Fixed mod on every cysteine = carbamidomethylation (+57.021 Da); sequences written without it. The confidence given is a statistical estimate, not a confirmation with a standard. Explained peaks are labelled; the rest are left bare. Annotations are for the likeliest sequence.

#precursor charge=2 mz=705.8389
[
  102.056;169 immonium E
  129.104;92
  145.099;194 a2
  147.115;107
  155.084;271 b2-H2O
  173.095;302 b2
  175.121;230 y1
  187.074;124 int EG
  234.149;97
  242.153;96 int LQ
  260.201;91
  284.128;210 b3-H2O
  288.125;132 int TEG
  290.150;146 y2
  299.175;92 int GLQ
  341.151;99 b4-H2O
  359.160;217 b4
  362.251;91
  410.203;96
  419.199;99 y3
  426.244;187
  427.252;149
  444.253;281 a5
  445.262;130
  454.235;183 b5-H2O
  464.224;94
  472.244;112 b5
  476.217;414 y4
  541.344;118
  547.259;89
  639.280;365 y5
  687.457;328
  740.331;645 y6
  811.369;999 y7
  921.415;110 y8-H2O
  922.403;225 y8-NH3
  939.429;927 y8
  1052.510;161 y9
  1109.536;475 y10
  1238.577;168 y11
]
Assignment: ATEGLQATYGEDR [very strong]
Mods: none
Formula: C58H91N17O24
Calculated monoisotopic mass: 1409.6423 Da
Share of listed intensity explained: 82%
Bonds covered: 11 of 12
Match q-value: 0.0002

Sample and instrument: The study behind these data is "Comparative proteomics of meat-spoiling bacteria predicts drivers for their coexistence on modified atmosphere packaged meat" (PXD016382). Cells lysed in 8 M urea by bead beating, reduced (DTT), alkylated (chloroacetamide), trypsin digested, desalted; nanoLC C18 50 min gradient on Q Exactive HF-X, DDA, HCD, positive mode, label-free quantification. Experimental condition: material: bacterial cells; medium: meat simulation medium; time: exponential growth phase. Proteins were proteolysed with trypsin. The spectra come from Q Exactive HF-X, and fragmentation was by HCD.